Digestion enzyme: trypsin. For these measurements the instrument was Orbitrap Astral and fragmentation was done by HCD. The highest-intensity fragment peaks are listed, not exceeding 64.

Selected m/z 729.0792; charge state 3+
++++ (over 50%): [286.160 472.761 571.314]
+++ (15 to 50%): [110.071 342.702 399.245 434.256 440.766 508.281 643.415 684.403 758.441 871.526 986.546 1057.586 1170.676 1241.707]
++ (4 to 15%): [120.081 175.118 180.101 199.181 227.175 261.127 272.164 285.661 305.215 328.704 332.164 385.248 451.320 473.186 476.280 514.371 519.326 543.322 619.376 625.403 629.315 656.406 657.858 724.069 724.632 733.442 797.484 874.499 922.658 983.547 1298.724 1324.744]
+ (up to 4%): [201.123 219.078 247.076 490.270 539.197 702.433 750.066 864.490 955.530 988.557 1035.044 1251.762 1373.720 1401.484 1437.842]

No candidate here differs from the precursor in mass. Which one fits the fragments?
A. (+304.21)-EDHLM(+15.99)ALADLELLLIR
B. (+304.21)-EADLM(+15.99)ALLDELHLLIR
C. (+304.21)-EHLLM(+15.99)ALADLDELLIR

(+304.21)-EHLLM(+15.99)ALADLDELLIR, choice C.

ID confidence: very strong, 99%
What each peak is: Imm-H = 110.071; y1 = 175.118; LL-CO internal = 199.181; M(+15.99)A internal = 219.078; LL internal = 227.175; LM(+15.99) internal = 261.127; b2++ = 286.160; whole tag = 305.215; LM(+15.99)A internal = 332.164; b3++ = 342.702; b4++ = 399.245; b1 = 434.256; b5++ = 472.761; DLDE internal = 473.186; b6++ = 508.281; y4 = 514.371; a2 = 543.322; b2 = 571.314; y5-H2O = 625.403; y5 = 643.415; a3 = 656.406; b9++ = 657.858; b3 = 684.403; y6 = 758.441; b4 = 797.484; y7 = 871.526; y8 = 986.546; y9 = 1057.586; y10 = 1170.676; y11 = 1241.707; y12-CH4SO = 1324.744